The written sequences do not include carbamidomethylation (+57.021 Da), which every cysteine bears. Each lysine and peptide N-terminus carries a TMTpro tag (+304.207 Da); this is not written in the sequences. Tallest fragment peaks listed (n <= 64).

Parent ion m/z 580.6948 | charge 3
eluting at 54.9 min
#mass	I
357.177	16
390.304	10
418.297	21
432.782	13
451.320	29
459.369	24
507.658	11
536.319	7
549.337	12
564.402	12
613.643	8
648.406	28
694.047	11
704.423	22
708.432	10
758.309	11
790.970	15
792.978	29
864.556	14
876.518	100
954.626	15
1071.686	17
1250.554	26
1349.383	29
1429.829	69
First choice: IMVLDSGRLK
Match probability: 99%
Mods: only the fixed ones | Chemical formula: C65[13C]14H140N16[15N]4O20S | Calculated mass: 1739.0625 Da | Explained intensity: 43% | Cleavages seen: 6 of 9 | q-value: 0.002 | Taxon: Homo sapiens
Peak identities: b5 = 876.518 | y1 = 451.320 | b3 = 648.406 | b1 = 418.297 | y5 = 864.556 | y5(2+) = 432.782 | b2 = 549.337 | y2 = 564.402 | a1 = 390.304

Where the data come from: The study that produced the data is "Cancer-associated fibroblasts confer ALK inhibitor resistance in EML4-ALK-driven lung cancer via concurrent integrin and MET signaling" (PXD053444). Source organism: Homo sapiens. Experimental condition: run type: fraction series; extract: whole proteome (no phospho-enrichment); tmt channels: vehicle (DMSO) or ALK inhibitor (AL1), monoculture or coculture with fibroblasts, 4 replicates each; fraction: 03. Digestion: trypsin. Spectrometer: Q Exactive.